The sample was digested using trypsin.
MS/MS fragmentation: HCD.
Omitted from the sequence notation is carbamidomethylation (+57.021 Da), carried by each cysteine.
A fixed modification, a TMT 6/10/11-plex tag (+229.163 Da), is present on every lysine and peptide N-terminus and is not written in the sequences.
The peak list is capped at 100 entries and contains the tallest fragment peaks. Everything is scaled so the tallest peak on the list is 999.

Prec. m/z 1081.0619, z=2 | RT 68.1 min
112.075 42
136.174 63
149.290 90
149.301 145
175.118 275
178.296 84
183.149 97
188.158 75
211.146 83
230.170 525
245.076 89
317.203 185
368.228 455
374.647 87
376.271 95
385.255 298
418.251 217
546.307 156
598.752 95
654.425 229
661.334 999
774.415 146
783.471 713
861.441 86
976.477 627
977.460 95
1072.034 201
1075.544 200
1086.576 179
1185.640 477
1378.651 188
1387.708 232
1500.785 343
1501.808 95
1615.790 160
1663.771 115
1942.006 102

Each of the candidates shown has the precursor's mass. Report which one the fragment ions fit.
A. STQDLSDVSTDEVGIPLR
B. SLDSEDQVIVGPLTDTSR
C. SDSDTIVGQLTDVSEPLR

Answer: A
Matches (b and y ions) = 19 for A, 2 for B and 3 for C.

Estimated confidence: 0.99
Assignments:
m/z 175.118: y1
m/z 385.255: y3
m/z 654.425: y6
m/z 783.471: y7
m/z 1086.576: y10
m/z 1185.640: y11
m/z 1387.708: y13
m/z 1500.785: y14
m/z 1615.790: y15
m/z 317.203: b1
m/z 418.251: b2
m/z 546.307: b3
m/z 661.334: b4
m/z 774.415: b5
m/z 861.441: b6
m/z 976.477: b7
m/z 1075.544: b8
m/z 1378.651: b11
m/z 1663.771: b14
m/z 368.228: y3-17
m/z 245.076: int. DE
m/z 230.170: tag ion